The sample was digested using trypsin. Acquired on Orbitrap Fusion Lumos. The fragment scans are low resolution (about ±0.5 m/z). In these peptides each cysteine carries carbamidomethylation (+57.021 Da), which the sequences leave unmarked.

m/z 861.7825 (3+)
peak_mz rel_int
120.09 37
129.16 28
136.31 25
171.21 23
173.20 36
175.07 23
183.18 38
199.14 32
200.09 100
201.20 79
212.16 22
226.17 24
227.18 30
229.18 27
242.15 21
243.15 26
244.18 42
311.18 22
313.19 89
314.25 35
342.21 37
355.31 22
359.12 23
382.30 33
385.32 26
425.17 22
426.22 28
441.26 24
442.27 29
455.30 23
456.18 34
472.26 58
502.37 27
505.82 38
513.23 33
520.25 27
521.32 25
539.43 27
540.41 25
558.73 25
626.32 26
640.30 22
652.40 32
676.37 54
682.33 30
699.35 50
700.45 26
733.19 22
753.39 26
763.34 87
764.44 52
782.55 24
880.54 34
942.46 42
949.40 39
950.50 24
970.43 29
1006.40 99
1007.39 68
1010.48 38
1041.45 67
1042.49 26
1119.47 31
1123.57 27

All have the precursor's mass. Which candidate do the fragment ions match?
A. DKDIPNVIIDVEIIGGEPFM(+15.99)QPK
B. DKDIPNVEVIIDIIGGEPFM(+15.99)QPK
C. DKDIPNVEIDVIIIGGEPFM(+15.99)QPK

Result: B, DKDIPNVEVIIDIIGGEPFM(+15.99)QPK.

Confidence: very high
Fragment assignments:
imm F 120.09
y1-H2O 129.16
y2-H2O or b2-H2O 226.17
y2 244.18
b6 2+ 342.21
b3 359.12
y6 2+ 382.30
b8 2+ 456.18
b4 472.26
b9 2+ 505.82
b12 2+ 676.37
b13 2+ 733.19
y6 763.34
y6 isotope 764.44
y8 949.40
y8 isotope 950.50
y9 1006.40
y9 isotope 1007.39
b9 1010.48
y10 1119.47
b10 1123.57